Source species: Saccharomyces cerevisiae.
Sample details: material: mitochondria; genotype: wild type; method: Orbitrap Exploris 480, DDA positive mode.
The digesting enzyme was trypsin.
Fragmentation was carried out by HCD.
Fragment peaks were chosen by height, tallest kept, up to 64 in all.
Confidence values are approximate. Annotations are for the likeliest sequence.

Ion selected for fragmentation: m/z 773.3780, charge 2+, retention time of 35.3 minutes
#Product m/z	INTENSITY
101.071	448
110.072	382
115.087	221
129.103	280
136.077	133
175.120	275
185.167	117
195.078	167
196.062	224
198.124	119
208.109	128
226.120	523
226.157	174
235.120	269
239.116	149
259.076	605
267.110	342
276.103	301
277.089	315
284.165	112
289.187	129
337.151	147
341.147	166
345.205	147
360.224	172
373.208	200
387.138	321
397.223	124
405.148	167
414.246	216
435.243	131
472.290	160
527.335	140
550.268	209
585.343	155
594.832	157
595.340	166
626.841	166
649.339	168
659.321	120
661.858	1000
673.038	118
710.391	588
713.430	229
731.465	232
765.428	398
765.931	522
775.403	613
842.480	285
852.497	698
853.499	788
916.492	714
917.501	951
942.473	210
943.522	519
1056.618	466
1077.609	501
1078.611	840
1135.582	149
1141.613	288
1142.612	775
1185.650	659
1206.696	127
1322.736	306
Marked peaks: 175.120 is y1, 435.243 is y3, 550.268 is y4, 649.339 is y5, 916.492 is y8, 1141.613 is y10, 277.089 is b2, 405.148 is b3, 585.343 is y5-64, 373.208 is y6-17^2, 852.497 is y8-64, 1077.609 is y10-64, 259.076 is b2-18, 341.147 is b3-64, 387.138 is b3-18, 101.071 is imm Q
Peptide: EM(ox)QPQPGLVDIM(ox)R
Match confidence: 0.99
Competing matches: none
PTMs: oxidation on M2 and oxidation on M12; Formula: C64H108N18O22S2; Intensity explained: 26%; Backbone bonds with an ion: 7 of 12; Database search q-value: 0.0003; From protein: Uncharacterized hydrolase YOR131C (YOR131C, Q12486); Position in protein: 78-90; Species: Saccharomyces cerevisiae; Order not shown by the fragments: E1-M2, P4-Q5, P6-L8, I11-M12